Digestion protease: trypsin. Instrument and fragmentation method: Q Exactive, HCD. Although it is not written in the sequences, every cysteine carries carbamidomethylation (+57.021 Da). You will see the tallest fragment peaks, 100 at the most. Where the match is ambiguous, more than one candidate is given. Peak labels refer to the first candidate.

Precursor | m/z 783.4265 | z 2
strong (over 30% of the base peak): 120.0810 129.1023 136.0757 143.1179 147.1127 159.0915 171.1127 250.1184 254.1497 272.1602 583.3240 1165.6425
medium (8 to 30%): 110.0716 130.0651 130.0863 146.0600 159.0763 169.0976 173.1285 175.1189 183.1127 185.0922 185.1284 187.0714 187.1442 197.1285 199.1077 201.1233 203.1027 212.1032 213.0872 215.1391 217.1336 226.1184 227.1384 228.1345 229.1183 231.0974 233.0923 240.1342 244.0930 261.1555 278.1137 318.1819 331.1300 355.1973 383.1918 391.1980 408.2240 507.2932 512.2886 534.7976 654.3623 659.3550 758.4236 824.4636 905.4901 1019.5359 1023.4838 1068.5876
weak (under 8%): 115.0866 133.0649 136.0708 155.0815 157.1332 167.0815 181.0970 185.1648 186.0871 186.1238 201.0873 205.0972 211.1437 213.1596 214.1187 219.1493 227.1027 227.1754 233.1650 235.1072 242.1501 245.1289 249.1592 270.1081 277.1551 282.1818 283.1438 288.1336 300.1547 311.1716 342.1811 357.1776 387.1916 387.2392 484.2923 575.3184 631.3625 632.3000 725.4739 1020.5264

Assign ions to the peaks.
- F immonium, 120.0810
- y1-H2O, 129.1023
- y1-NH3, 130.0863
- a2, 143.1179
- y1, 147.1127
- b2, 171.1127
- b3-H2O, 254.1497
- y2, 261.1555
- b3, 272.1602
- FGL internal, 318.1819
- PPF internal, 342.1811
- b4-H2O, 383.1918
- y3-NH3, 391.1980
- y3, 408.2240
- y4, 507.2932
- PPFGL internal, 512.2886
- y9^2, 534.7976
- y10^2, 583.3240
- y5, 654.3623
- PPFGLF internal, 659.3550
- y7, 824.4636
- y9, 1068.5876
- y10, 1165.6425

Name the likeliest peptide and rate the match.
GITEPPFGLFVFNK
Conf.: almost certain
Runners-up: n/a

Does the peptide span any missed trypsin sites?
No missed cleavages.

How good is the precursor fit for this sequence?
Against the calculated m/z of 783.4218, the error is +6.1 ppm.

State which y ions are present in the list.
y1, y2, y3, y4, y5, y7, y9 and y10.